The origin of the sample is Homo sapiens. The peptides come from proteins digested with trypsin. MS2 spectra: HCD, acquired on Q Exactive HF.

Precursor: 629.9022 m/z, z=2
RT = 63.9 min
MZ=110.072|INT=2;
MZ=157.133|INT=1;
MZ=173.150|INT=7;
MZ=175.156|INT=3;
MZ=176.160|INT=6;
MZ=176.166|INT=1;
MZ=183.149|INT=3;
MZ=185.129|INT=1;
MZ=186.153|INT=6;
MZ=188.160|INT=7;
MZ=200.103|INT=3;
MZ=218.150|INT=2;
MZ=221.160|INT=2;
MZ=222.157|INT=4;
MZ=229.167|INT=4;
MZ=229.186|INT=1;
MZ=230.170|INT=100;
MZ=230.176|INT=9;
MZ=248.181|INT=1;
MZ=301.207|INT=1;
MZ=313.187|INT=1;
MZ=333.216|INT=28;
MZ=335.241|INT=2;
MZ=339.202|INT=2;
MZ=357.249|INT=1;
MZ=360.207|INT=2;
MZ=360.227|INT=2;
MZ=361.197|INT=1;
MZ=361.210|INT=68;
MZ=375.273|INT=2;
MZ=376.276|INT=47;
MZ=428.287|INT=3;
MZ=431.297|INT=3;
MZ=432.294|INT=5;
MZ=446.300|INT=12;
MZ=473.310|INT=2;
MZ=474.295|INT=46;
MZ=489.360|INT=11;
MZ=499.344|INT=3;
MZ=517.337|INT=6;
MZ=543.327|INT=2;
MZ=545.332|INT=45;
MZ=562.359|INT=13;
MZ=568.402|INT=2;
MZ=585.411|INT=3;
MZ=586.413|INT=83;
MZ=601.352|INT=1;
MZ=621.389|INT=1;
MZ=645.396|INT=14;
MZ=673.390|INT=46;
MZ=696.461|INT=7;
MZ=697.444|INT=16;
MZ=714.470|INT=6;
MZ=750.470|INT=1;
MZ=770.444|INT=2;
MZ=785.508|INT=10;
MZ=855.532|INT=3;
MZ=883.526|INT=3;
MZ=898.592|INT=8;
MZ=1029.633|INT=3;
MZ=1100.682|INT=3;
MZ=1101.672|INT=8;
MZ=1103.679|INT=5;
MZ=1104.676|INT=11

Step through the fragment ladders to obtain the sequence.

The uncharged mass of the precursor at m/z 629.9022 (2+) is 1257.790 Da.

y series read C-terminus first; origin at water plus a proton (19.018):
y1 376.276: +357.258 = K(+229.16)
y2 489.360: +113.084 = L/I
y3 586.413: +97.053 = P
y4 714.470: +128.057 = Q
y5 785.508: +71.038 = A
y6 898.592: +113.084 = L/I
MH+ exceeds the last y ion by 360.21, corresponding to M with the terminal +229.16

The b ions, taken from the N-terminus, build up from a proton (1.007):
b1 361.210: +360.203 = M with the terminal +229.16
b2 474.295: +113.085 = L/I
b3 545.332: +71.037 = A
b4 673.390: +128.058 = Q
b5 770.444: +97.054 = P
b6 883.526: +113.082 = L/I
Delta (MH+ - H2O - last b): 357.26 = K(+229.16)

The sequence assigned to this spectrum is (tmt)-MLAQPLK(tmt), and its computed mass is 1257.788 Da. The masses do not tell L from I, so that choice is not read from the ladders.

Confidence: 99%
Explained peaks:
ion	m/z
y1	376.28
y2	489.36
y3	586.41
y4	714.47
y5	785.51
y6	898.59
b1	361.21
b2	474.30
b3	545.33
b4	673.39
b5	770.44
b6	883.53
y3-H2O	568.40
y4-H2O	696.46
y4-NH3	697.44
a1	333.22
a2	446.30
a3	517.34
a4	645.40
a6	855.53
precursor-NH3²⁺	621.39
int LA-CO	157.13
int LA	185.13
int AQ	200.10
int LAQ	313.19
int QPL	339.20
cleaved tag	230.17